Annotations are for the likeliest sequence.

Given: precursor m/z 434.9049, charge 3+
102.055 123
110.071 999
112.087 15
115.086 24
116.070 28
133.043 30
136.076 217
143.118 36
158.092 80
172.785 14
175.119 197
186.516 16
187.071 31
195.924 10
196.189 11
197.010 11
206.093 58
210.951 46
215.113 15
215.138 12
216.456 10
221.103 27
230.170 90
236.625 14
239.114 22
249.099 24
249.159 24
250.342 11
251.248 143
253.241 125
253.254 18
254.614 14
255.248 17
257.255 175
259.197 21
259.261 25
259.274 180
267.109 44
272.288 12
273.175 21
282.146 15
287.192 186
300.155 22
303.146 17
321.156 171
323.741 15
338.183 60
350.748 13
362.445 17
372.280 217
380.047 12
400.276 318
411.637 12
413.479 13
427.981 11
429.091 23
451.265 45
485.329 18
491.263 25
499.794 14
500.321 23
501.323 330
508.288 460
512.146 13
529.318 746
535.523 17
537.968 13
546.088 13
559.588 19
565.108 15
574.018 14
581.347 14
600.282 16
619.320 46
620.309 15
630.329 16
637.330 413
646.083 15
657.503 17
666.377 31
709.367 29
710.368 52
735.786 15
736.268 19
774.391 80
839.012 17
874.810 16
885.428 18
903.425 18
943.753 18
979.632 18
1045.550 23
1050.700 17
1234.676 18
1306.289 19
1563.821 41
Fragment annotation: 175.12: y1 +R, 338.18: y2 +Y, 451.27: y3 +L, 508.29: y4 +G, 637.33: y5 +E, 774.39: y6 +H, 903.43: y7 +E, 287.19: b1 +(+229.16)-G, 400.28: b2 +L, 529.32: b3 +E, 666.38: b4 +H, 158.09: y1-NH3, 321.16: y2-NH3, 491.26: y4-NH3, 619.32: y5-H2O, 620.31: y5-NH3, 885.43: y7-H2O, 259.20: a1, 372.28: a2, 501.32: a3, 187.07: internal EG, 239.11: internal EH-CO, 249.10: internal EH-H2O, 267.11: internal EH, 282.15: internal EGL-H2O, 300.16: internal EGL, 102.06: E immonium, 110.07: H immonium, 112.09: R-NH3 immonium, 136.08: Y immonium, 230.17: intact tag
Putative IDs:
1) (+229.16)-GLEHEGLYR - high, 99%
Modified residues: a TMT 6/10/11-plex tag on the N-terminus | Elemental formula: C55[13C]4H92N15[15N]O17 | Calculated monoisotopic mass: 1301.6931 Da | Intensity explained: 74% | Cleavages seen: 8 of 8 | Precursor neutral mass: 1301.693 Da | Order not fixed by the main ion series: none

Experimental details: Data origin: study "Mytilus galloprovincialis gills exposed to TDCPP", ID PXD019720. The sample comes from Mytilus galloprovincialis. The sample was digested using trypsin. Measurements were performed with LTQ Orbitrap Elite as the instrument.